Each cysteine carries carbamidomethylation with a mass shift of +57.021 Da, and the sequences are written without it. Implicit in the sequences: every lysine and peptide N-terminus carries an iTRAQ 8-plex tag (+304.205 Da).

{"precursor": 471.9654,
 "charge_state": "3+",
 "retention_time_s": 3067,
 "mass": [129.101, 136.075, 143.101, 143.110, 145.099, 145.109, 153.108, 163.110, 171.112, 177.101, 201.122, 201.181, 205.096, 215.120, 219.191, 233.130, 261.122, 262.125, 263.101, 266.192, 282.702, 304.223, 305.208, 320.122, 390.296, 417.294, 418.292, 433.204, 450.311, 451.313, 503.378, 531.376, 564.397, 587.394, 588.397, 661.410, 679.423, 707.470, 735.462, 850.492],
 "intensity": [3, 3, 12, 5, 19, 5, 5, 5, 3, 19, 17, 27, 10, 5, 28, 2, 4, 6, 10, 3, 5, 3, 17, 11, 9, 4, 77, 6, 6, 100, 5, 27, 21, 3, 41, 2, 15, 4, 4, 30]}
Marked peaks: 451.313 is y1 +K, 564.397 is y2 +I, 282.702 is y2^2, 679.423 is y3 +D, 418.292 is b1 +L, 531.376 is b2 +L, 588.397 is b3 +G, 735.462 is b4 +F, 850.492 is b5 +D, 661.410 is y3-18, 390.296 is a1, 503.378 is a2, 707.470 is a4, 171.112 is internal LG, 177.101 is internal GF-28, 205.096 is internal GF, 263.101 is internal FD, 320.122 is internal GFD, 433.204 is internal LGFD, 305.208 is tag ion
Call: LLGFDIK
Assignment confidence: near certain, 99%
PTMs: only the fixed ones | Precursor error: -7.7 ppm | Share of listed intensity explained: 71% | Measured neutral mass: 1412.874 Da

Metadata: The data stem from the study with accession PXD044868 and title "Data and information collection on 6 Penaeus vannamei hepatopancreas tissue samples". Biological source: Penaeus vannamei. Experimental condition: material: hepatopancreas; treatment: white spot syndrome virus infection; time: 12 h post infection. Proteins were proteolysed with trypsin. The data come from Q Exactive HF.